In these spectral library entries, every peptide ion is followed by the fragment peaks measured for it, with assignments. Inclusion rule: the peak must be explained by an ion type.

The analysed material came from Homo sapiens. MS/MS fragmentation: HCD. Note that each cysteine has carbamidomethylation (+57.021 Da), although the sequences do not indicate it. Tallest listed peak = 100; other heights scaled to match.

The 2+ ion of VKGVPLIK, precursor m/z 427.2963
129.102:100[y1-H2O]  130.086:9[y1-NH3]  147.113:12[y1]
211.144:23[b2-NH3]  228.170:6[b2]  242.186:3[y2-H2O]
254.149:4[int. GVP]  260.197:13[y2]  268.165:1[b3-NH3]
285.192:2[b3]  324.227:12[int. PLI]  367.234:12[b4-NH3]
369.249:10[y7-NH3++]  377.763:12[y7++]  452.324:7[y4-H2O]
470.334:47[y4]  569.401:3[y5]  594.396:2[b6]
626.423:53[y6]  754.518:5[y7]
Certainty: confident

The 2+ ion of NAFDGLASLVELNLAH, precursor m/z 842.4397
120.081:92[Imm-F]  156.077:61[y1]  158.092:52[a2]
186.088:58[b2]  227.114:34[y2]  320.124:29[int. FDG]
333.157:58[b3]  340.199:14[y3]  357.177:14[int. ELN]
454.240:29[y4]  567.326:31[y5]  601.260:11[b6-NH3]
696.368:39[y6]  795.433:62[y7]  908.522:13[y8]
995.554:86[y9]  1066.592:100[y10]  1351.735:16[y13]
Certainty: confident

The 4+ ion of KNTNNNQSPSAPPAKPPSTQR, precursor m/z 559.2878
101.071:17[Imm-Q]  175.119:10[y1]  297.193:8[int. PAK]
343.186:27[y6++]  343.665:11[b6++]  360.205:10[y10+++]
394.245:31[int. PPAK]  407.694:8[b7++]  491.278:17[y9++]
539.804:100[y10++]  575.324:11[y11++]  588.312:13[y5]
618.838:10[y12++]  667.365:56[y13++]  685.363:64[y6]
710.882:8[y14++]  981.547:16[y9]  1078.594:11[y10]
Certainty: confident

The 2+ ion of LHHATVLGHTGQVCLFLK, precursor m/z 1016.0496
110.071:56[Imm-H]  120.081:35[Imm-F]  129.102:44[y1-H2O]
130.086:16[y1-NH3]  147.113:24[y1]  185.164:100[int. VL-CO]
209.103:22[int. HA]  213.159:68[int. VL]  251.149:61[b2]
370.201:25[b3-H2O]  388.209:56[b3]  407.263:16[y3]
641.344:19[b6-H2O]  659.359:22[b6]  756.375:19[b14++]
756.876:23[b14++ isotope]  890.977:27[y16++]  964.512:17[y8]
1007.523:16[parent-NH3++]  1259.652:24[y11]  1372.713:22[y12]
1572.841:16[y14]
Certainty: confident